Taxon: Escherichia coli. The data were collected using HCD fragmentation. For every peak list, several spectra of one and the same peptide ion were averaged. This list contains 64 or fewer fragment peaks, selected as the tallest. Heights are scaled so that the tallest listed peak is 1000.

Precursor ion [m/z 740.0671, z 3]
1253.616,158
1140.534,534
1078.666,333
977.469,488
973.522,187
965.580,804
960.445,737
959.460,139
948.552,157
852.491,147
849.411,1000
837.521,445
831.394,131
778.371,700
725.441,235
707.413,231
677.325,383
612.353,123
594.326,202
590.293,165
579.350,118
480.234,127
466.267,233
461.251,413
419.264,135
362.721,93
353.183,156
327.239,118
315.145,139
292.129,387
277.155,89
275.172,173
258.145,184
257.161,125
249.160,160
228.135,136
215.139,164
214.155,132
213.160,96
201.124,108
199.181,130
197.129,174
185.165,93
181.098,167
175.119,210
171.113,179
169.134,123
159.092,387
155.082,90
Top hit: IGALQQLLQIYQATSEWQK
Probability: 0.99
Calculated monoisotopic mass: 2217.1794 Da | Intensity explained: 77% | From protein: Lipopolysaccharide assembly protein B (lapB, P0AB58) | Order taken from the database: I1-G2, A3-L8, Q18-K19
Ions assigned:
159.092 imm. W
171.113 b2
214.155 a3
249.160 int(IY-CO)
257.161 y2-H2O
258.145 y2-NH3
275.172 y2
277.155 int(IY)
292.129 int(YQ)
315.145 int(WQ)
461.251 y3
466.267 b5-NH3
480.234 y8-H2O^2+
590.293 y4
594.326 b6-NH3
677.325 y5
707.413 b7-NH3
778.371 y6
831.394 y7-H2O
837.521 b8
849.411 y7
948.552 b9-NH3
959.460 y8-H2O
960.445 y8-NH3
965.580 b9
977.469 y8
1078.666 b10
1140.534 y9
1253.616 y10